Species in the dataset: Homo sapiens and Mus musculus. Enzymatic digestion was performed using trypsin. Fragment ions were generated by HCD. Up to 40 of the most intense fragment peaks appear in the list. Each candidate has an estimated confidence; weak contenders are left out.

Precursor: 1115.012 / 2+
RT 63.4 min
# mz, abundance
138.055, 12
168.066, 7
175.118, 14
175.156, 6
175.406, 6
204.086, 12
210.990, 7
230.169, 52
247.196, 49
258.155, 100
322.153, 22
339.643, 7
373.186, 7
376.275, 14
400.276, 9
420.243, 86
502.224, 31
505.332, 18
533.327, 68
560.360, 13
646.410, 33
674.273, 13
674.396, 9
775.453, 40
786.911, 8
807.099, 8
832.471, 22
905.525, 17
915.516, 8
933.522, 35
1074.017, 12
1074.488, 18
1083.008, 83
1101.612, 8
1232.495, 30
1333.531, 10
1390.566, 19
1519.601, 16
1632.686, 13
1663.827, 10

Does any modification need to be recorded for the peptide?
Yes; a TMT 6/10/11-plex tag on the N-terminus, oxidation to kynurenine on W1 and oxidation on M17.

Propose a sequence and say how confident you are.
(+229.16)-W(+3.99)LLEGTPSSASEGDEDM(+15.99)R (prob. 0.90)

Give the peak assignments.
y2-CH4SO: 258.16
b1: 420.24
precursor-CH4SO++: 1083.01
b2: 533.33
intact tag: 230.17
b4: 775.45
b6: 933.52
b3: 646.41
y4-CH4SO: 502.22
y12-CH4SO: 1232.50
b5: 832.47
y2: 322.15
y14-CH4SO: 1390.57
a2: 505.33
a6: 905.53
y15-CH4SO: 1519.60
y1: 175.12
y16-CH4SO: 1632.69
y6-CH4SO: 674.27
b6-H2O: 915.52

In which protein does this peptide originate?
Paralemmin-1 (Palm, Q9Z0P4, Mus musculus), residues 54 to 71.

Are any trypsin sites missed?
No site was missed.

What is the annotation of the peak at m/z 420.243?
m/z 420.243 is b1: the first residue (W), charge 1+.